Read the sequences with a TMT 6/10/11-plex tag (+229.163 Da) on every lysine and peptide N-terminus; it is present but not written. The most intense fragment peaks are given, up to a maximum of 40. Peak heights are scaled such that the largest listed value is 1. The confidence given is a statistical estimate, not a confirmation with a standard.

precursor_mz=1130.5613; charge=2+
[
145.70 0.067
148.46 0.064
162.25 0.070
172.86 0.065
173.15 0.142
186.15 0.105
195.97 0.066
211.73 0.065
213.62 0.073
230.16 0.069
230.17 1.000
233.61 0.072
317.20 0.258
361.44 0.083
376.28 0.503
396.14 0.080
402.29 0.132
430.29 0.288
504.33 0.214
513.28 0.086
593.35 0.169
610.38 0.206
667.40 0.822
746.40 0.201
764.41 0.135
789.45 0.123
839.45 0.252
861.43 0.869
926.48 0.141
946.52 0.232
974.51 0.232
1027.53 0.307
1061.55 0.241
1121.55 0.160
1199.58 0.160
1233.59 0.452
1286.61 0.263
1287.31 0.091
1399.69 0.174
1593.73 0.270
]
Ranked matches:
  SLYH(+15.99)DISGDTSGDYQK (confidence 90%)
Modifications: oxidation on H4
Elemental formula: C92[13C]8H152N22[15N]2O35
Calculated monoisotopic mass: 2259.1061 Da
Mass error: +0.9 ppm
Explained intensity: 83%
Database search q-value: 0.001
Peak annotations: 230.17 is whole tag; 861.43 is b5; 667.40 is y3; 376.28 is y1; 1233.59 is b9; 1027.53 is y7; 430.29 is b2; 1593.73 is b13; 1286.61 is y10; 317.20 is b1; 839.45 is y5; 1061.55 is b7; 946.52 is a6; 974.51 is b6; 504.33 is y2; 746.40 is b4; 1399.69 is y11; 593.35 is b3; 1199.58 is y9; 1121.55 is prec-H2O++; 926.48 is y6; 764.41 is y4-H2O; 402.29 is a2

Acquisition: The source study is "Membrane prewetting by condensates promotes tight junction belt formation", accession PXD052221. Taxonomy: Canis lupus familiaris. Sample conditions: strain: MDCK-II. Cleaved with trypsin. Spectra from Orbitrap Fusion Lumos.